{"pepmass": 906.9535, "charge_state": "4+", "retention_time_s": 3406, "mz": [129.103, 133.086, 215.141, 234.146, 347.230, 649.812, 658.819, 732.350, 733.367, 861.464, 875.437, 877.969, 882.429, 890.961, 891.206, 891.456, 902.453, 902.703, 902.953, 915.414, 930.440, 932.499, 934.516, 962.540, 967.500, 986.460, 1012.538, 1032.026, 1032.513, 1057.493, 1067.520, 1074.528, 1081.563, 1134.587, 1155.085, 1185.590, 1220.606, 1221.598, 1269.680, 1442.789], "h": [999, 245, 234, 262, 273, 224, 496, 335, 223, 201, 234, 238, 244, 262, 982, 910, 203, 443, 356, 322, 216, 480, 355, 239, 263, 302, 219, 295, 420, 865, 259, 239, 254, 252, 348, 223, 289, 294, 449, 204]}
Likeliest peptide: AGAERVSEDAAKMFVEALEEIAM(+15.99)DIAKEAADLSK
Reliability: 90%
Next best: none
Modifications: oxidation on M23
Elemental formula: C154H254N40O56S2
Error: +4.1 ppm
Matched intensity: 58%
From protein: Archaeal histone A (HMmA, Q6M085)
Residues: 16-49
Taxon: Methanococcus maripaludis
Observed mass: 3623.785 Da
Residues the ladder does not order: A1-D9, A17-L18, I21-I25, E28-D31, S33-K34
Ion assignments:
234.146,y2
347.230,y3
733.367,y7
861.464,y8
932.499,y9
875.437,y16^2
967.500,y18^2
1032.026,y19^2
1081.563,y20^2
1155.085,y21^2
1220.606,y22^2
915.414,b9
986.460,b10
1057.493,b11
1185.590,b12
658.819,b13^2
732.350,b14^2
1067.520,b20^2
129.103,y1-18
649.812,b13-18^2
902.453,p-18^4
902.703,p-17^4
902.953,p-17^4 M+1

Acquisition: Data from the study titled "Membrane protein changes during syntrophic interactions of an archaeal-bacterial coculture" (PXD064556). Species listed for the study: Nitratidesulfovibrio vulgaris str. Hildenborough and Methanococcus maripaludis S2. The sample: treatment: monoculture; material: whole cells; medium: CCMA medium, anaerobic, 37 °C; time: stationary phase. The protease used was trypsin. Instrument = Orbitrap Exploris 480; fragmentation = HCD.